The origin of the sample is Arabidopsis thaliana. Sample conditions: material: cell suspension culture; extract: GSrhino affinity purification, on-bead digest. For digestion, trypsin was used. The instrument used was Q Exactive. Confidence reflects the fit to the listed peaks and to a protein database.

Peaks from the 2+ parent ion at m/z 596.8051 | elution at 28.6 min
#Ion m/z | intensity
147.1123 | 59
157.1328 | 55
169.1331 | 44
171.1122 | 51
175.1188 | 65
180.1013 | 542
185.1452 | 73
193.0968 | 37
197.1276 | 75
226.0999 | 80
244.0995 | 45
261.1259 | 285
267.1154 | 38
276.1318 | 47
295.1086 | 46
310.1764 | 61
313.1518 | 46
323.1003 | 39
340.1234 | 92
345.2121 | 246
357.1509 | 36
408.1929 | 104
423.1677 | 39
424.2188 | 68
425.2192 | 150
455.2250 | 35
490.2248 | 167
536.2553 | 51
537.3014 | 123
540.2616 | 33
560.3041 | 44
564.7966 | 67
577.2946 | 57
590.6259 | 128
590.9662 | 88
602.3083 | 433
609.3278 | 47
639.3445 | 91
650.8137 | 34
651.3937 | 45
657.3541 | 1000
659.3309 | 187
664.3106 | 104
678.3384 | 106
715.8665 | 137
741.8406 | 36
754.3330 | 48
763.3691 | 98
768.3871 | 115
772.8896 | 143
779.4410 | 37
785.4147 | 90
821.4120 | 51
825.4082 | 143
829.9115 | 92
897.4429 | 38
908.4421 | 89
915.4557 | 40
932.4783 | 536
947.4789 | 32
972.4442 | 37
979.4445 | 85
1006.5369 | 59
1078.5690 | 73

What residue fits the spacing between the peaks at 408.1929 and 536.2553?
The distance between the peaks is 128.0624, which fits the residue mass of glutamine (Q), 128.0586.

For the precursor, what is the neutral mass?
1191.596 Da; that is (m/z − 1.00728) times 2.

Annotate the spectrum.
147.1123 -> y1 +K, 345.2121 -> y3 +PT, 560.3041 -> y6 +GGT, 657.3541 -> y7 +P, 785.4147 -> y8 +Q, 932.4783 -> y9 +F, 540.2616 -> y10(2+) +M[+15.9949], 261.1259 -> b2 +LM[+15.9949], 408.1929 -> b3 +F, 536.2553 -> b4 +Q, 639.3445 -> y7-H2O, 768.3871 -> y8-NH3, 915.4557 -> y9-NH3, 197.1276 -> b2-CH4SO, 313.1518 -> PGGT internal, 423.1677 -> M[+15.9949]FQ internal

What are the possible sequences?
LM[+15.9949]FQPGGTPTK (99%)